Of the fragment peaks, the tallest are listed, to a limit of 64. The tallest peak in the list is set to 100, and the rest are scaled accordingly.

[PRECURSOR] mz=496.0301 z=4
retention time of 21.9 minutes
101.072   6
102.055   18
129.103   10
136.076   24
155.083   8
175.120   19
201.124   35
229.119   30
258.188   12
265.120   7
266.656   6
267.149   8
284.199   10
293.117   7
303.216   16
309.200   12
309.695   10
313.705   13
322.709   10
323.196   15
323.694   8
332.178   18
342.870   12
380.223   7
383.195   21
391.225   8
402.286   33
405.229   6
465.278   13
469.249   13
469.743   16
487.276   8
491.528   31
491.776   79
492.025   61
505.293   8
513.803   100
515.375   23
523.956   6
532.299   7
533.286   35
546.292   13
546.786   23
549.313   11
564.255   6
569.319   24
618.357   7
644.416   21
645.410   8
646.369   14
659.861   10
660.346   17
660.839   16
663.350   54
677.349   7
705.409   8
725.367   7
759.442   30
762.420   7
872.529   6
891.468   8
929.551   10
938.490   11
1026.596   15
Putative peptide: QGKVHIYEPGLDELVKR
Estimated confidence: very high, 99%
Modifications: none; Monoisotopic mass: 1980.0793 Da; Mass error: +6.1 ppm; Cleavages seen: 11 of 16; Protein match: UDP-glucose 6-dehydrogenase (C3Y92_12650, A0A4P6I2H5); Residues: 41-57; Observed mass: 1980.091 Da; Stretches of unproven order: G2-I6, Y7-E8
Assigned peaks: {"175.12": "y1", "303.22": "y2", "402.29": "y3", "515.38": "y4", "258.19": "y4^2+", "644.42": "y5", "322.71": "y5^2+", "759.44": "y6", "380.22": "y6^2+", "872.53": "y7", "929.55": "y8", "465.28": "y8^2+", "1026.60": "y9", "513.80": "y9^2+", "342.87": "y9^3+", "659.86": "y11^2+", "618.36": "y16^3+", "313.71": "y5-H2O^2+", "505.29": "y9-NH3^2+", "569.32": "y10-H2O^2+", "532.30": "b5-H2O", "533.29": "b5-NH3", "266.66": "b5-H2O^2+", "267.15": "b5-NH3^2+", "646.37": "b6-NH3", "323.20": "b6-H2O^2+", "323.69": "b6-NH3^2+", "405.23": "b7-NH3^2+", "938.49": "b8-NH3", "469.25": "b8-H2O^2+", "469.74": "b8-NH3^2+", "546.29": "b10-H2O^2+", "546.79": "b10-NH3^2+", "660.35": "b12-H2O^2+", "660.84": "b12-NH3^2+", "725.37": "b13-NH3^2+", "101.07": "a1", "491.53": "precursor-H2O^4+", "491.78": "precursor-NH3^4+", "155.08": "int. PG", "201.12": "int. LD-CO", "229.12": "int. LD", "265.12": "int. YE-CO", "293.12": "int. YE", "383.20": "int. PGLD", "102.06": "immonium E", "136.08": "immonium Y", "492.03": "precursor-NH3^4+ 13C"}

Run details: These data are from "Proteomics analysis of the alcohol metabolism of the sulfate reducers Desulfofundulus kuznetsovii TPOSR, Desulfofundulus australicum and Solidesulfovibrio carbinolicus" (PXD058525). Protein digestion was performed with trypsin. Instrument: Orbitrap Exploris 480 (fragmentation by HCD).